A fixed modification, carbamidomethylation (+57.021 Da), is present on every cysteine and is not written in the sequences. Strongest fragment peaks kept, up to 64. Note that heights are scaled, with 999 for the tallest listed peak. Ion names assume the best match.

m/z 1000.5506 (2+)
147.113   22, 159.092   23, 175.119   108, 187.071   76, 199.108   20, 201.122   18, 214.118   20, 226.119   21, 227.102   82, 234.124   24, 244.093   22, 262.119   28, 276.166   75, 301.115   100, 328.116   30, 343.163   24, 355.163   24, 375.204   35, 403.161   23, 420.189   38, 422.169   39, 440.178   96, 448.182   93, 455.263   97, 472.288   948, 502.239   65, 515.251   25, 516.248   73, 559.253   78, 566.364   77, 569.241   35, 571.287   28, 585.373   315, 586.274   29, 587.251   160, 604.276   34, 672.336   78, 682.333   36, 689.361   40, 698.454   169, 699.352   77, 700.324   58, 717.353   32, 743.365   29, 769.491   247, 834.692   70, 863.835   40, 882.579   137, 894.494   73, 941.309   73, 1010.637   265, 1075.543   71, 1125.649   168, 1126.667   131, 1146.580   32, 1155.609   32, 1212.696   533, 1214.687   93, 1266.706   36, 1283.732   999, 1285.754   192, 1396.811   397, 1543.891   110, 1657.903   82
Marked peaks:
175.119,y1
276.166,y2
472.288,y4
585.373,y5
698.454,y6
769.491,y7
882.579,y8
1010.637,y9
1125.649,y10
1212.696,y11
1283.732,y12
1396.811,y13
1543.891,y14
1657.903,y15
214.118,b3
343.163,b4
604.276,b6
717.353,b7
455.263,y4-NH3
1266.706,y12-NH3
440.178,b5-NH3
587.251,b6-NH3
699.352,b7-H2O
700.324,b7-NH3
689.361,a7
187.071,int(GE)
201.122,int(VT)
234.124,int(NF-CO)
244.093,int(EN)
262.119,int(NF)
301.115,int(GEN)
375.204,int(NFL)
448.182,int(GENF)
Candidate: GVGENFLASDQLALLPVTR
Match probability: 0.99
Other candidates: none
PTMs: none | Molecular formula: C89H146N24O28 | Calculated mass: 1999.0738 Da | Precursor error: +6.4 ppm | Cleavages seen: 15 of 18 | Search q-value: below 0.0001 | Measured neutral mass: 1999.087 Da

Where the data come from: Digestion enzyme: trypsin. Fragment spectra were generated by HCD and measured on Q Exactive HF.